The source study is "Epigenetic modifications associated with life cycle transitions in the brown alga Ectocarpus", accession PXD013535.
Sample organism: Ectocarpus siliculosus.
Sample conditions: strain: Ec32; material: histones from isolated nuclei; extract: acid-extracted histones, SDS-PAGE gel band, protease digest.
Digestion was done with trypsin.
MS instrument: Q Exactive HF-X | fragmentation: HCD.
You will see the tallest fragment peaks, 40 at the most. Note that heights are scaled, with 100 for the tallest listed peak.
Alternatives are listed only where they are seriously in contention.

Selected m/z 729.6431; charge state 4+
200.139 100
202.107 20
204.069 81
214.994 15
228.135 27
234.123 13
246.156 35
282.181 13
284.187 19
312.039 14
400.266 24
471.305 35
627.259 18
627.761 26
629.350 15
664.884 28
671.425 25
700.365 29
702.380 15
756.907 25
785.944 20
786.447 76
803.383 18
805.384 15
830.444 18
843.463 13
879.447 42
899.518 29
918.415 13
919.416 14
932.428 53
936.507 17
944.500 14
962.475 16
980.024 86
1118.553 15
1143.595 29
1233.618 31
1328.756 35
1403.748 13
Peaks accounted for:
y3 400.266
y4 471.305
y6 671.425
y7 786.447
y8 899.518
y10 1143.595
y12 1403.748
y12^2 702.380
b2 200.139
b7 805.384
b10 1118.553
b13^2 700.365
b14^2 756.907
b15^2 830.444
b17^2 944.500
y5-17^2 284.187
internal-PAI 282.181
ID: KAFEEAEKNAPAIIFIDEIDSIAPKR [99%]
Mods: none; Monoisotopic mass: 2914.5440 Da; Matched intensity: 43%; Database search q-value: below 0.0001; Source protein: Uncharacterized protein (Esi_0010_0010, D8LBW0); Location: 308-333; Taxon: Ectocarpus siliculosus; Measured neutral mass: 2914.543 Da